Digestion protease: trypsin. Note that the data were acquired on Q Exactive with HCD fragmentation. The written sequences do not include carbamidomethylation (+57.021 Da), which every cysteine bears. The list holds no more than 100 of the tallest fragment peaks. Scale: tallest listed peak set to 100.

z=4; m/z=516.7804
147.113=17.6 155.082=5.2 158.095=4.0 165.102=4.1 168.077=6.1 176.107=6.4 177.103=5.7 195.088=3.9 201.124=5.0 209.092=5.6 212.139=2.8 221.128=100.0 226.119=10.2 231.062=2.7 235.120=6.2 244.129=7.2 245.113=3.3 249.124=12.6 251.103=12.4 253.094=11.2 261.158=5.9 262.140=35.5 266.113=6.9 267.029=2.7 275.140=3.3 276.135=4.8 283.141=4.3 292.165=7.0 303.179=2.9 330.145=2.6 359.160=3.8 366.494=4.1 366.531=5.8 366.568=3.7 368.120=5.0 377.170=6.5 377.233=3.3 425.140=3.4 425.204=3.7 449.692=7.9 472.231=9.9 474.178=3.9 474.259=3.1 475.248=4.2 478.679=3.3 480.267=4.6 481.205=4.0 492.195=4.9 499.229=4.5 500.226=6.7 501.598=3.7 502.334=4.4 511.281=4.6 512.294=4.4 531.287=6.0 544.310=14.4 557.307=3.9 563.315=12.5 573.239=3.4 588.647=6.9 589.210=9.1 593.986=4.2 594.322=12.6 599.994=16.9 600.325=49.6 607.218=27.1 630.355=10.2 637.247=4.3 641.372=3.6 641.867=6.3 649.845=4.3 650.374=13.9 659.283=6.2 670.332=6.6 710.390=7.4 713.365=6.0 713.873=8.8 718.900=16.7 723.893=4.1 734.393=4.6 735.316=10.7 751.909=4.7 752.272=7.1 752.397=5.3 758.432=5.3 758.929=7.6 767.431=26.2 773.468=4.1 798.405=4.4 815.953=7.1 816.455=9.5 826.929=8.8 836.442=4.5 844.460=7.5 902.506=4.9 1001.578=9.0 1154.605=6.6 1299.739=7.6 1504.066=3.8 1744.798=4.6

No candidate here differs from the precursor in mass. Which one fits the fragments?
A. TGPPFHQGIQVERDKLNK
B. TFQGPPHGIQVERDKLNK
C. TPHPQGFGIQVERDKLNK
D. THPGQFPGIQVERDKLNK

It is B, TFQGPPHGIQVERDKLNK. b and y ions matched: 8 for A, 15 for B, 10 for C and 8 for D.

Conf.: secure
Peak identities: 147.11: y1+ | 261.16: y2+ | 502.33: y4+ | 773.47: y6+ | 902.51: y7+ | 1001.58: y8+ | 1299.74: y11+ | 650.37: y11++ | 718.90: y12++ | 767.43: y13++ | 815.95: y14++ | 544.31: y14+++ | 844.46: y15++ | 563.32: y15+++ | 249.12: b2+ | 244.13: y2-NH3+ | 600.33: y5-NH3+ | 641.37: y11-H2O++ | 641.87: y11-NH3++ | 710.39: y12-NH3++ | 758.43: y13-H2O++ | 758.93: y13-NH3++ | 221.13: a2+ | 155.08: internal GP | 195.09: internal HG | 235.12: internal PH | 276.14: internal FQ | 283.14: internal QGP | 816.46: y14++ 13C